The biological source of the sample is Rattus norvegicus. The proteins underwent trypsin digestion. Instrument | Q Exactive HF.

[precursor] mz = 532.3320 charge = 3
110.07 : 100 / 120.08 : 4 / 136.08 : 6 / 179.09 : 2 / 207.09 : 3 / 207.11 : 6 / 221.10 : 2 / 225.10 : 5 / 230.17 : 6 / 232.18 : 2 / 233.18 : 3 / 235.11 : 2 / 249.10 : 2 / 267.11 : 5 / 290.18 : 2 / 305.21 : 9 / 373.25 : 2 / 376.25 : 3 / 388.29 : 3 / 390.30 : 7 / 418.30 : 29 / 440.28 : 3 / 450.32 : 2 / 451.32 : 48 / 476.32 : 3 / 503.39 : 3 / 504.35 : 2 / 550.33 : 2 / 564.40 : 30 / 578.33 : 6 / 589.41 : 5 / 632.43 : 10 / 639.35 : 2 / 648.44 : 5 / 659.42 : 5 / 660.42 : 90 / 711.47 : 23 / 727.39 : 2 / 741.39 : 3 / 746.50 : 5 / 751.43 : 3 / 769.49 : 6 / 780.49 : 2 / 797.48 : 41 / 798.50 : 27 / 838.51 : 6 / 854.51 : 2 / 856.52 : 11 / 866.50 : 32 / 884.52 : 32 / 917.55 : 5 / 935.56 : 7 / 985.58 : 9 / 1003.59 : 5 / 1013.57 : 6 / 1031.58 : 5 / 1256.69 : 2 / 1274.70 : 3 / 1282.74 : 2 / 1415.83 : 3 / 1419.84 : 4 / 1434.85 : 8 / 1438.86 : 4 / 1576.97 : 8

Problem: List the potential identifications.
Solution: [+304.2071]-LLEHSFIK[+304.2071]
How sure: 99%

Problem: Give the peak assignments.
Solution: 451.32: y1, 564.40: y2, 711.47: y3, 798.50: y4, 935.56: y5, 418.30: b1, 660.42: b3, 797.48: b4, 884.52: b5, 1031.58: b6, 780.49: y4-H2O, 917.55: y5-H2O, 866.50: b5-H2O, 1013.57: b6-H2O, 390.30: a1, 503.39: a2, 632.43: a3, 769.49: a4, 856.52: a5, 1003.59: a6, 207.09: internal-HS-H2O, 207.11: internal-SF-CO, 225.10: internal-HS, 235.11: internal-SF, 249.10: internal-EH-H2O, 267.11: internal-EH, 110.07: immonium H, 120.08: immonium F, 305.21: tag ion

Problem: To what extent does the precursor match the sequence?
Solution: The deviation from the calculated m/z of 532.3319 is +0.1 ppm.

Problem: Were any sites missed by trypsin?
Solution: Missed cleavages: none.

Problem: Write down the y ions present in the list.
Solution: y1, y2, y3, y4 and y5.

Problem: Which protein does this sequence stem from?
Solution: Dual specificity mitogen-activated protein kinase kinase 7 (Map2k7, Q4KSH7), residues 374 to 381.